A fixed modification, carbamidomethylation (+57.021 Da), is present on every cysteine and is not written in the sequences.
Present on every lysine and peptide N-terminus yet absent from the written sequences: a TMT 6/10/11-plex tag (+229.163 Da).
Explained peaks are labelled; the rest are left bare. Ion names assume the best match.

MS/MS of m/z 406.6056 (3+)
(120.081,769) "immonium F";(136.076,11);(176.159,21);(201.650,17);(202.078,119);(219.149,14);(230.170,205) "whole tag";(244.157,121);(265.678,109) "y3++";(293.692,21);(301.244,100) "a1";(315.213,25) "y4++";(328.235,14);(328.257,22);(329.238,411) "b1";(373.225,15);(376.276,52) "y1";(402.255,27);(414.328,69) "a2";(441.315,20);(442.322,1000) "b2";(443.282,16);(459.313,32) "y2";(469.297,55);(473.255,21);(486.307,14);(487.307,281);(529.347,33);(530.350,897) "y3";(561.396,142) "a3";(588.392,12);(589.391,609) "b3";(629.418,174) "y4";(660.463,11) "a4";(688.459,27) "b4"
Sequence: VLFVAT[Dehydrated]K - 90%
PTMs: dehydration on T6
Monoisotopic mass: 1216.7949 Da
Backbone bonds with an ion: 6 of 6
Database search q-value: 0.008
Precursor neutral mass: 1216.795 Da
Order taken from the database: none

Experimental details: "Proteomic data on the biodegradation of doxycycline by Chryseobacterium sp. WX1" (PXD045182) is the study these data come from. Source organism: Chryseobacterium sp. P567. Conditions of this sample: strain: WX1; material: cells; time: 24 h; medium: doxycycline degradation medium. enzyme=trypsin. Peptides were fragmented with HCD and the spectra were recorded on Orbitrap Exploris 480.